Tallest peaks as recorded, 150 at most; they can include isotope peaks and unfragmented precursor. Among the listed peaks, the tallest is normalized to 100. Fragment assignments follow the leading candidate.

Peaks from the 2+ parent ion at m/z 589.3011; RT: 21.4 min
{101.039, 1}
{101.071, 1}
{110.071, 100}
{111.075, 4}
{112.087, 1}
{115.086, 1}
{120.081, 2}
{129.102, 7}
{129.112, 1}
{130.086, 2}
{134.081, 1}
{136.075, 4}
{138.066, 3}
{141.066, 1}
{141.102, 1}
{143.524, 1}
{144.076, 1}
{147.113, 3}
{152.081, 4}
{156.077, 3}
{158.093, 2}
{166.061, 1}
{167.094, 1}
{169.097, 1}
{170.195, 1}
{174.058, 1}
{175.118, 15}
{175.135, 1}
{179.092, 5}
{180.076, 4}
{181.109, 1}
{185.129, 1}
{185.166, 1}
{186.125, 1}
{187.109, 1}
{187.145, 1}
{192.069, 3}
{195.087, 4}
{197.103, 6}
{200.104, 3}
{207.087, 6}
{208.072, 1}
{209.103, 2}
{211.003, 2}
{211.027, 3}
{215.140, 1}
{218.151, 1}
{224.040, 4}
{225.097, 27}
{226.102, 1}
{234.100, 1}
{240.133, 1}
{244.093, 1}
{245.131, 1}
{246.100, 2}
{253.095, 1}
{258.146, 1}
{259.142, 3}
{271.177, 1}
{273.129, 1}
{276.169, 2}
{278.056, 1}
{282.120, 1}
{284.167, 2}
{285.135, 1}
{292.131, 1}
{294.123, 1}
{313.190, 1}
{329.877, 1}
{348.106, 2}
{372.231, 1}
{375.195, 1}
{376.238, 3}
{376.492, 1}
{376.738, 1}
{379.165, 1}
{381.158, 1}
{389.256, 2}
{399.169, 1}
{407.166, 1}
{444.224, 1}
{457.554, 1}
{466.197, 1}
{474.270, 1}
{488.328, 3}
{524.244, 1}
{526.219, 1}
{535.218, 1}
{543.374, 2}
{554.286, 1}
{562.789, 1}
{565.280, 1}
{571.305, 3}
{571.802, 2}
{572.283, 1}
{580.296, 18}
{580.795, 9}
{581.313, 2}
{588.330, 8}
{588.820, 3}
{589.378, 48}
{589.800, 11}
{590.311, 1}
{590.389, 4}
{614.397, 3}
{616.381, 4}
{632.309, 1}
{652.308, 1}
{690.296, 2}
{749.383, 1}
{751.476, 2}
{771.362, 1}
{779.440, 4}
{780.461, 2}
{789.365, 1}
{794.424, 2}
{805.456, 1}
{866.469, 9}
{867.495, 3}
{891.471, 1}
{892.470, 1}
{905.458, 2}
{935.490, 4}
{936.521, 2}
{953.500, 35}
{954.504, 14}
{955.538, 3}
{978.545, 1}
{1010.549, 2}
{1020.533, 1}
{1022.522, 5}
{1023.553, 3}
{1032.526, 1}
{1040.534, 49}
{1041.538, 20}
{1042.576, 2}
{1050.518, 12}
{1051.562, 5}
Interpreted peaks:
175.12: y(1) +R
276.17: y(2) +T
389.26: y(3) +L
488.33: y(4) +V
616.38: y(5) +Q
779.44: y(6) +Y
866.47: y(7) +S
953.50: y(8) +S
1040.53: y(9) +S
225.10: b(2) +HS
399.17: b(4) +SS
690.30: b(6) +YQ
789.37: b(7) +V
158.09: y(1)-NH3
259.14: y(2)-NH3
372.23: y(3)-NH3
935.49: y(8)-H2O
1022.52: y(9)-H2O
207.09: b(2)-H2O
294.12: b(3)-H2O
381.16: b(4)-H2O
197.10: a(2)
580.30: p-H2O 2+
187.15: internal-LT-CO
215.14: internal-LT
292.13: internal-YQ
101.07: Imm-Q
110.07: Imm-H
112.09: Imm-R-NH3
129.11: Imm-R
136.08: Imm-Y
111.08: Imm-H 13C
226.10: b(2) 13C
580.80: p-H2O 2+ 13C
954.50: y(8) 13C
1041.54: y(9) 13C
Leading candidate: HSSSYQVLTR
ID confidence: near certain
Lower-ranked matches: none in contention
Calculated mass: 1176.5887 Da
Error: -0.9 ppm
Explained intensity: 59%
Bonds covered: 9 of 9
Observed mass: 1176.588 Da
Residues the ladder does not order: none

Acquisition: Peptides were generated by digestion with trypsin. Mass spectrometer used: Q Exactive HF.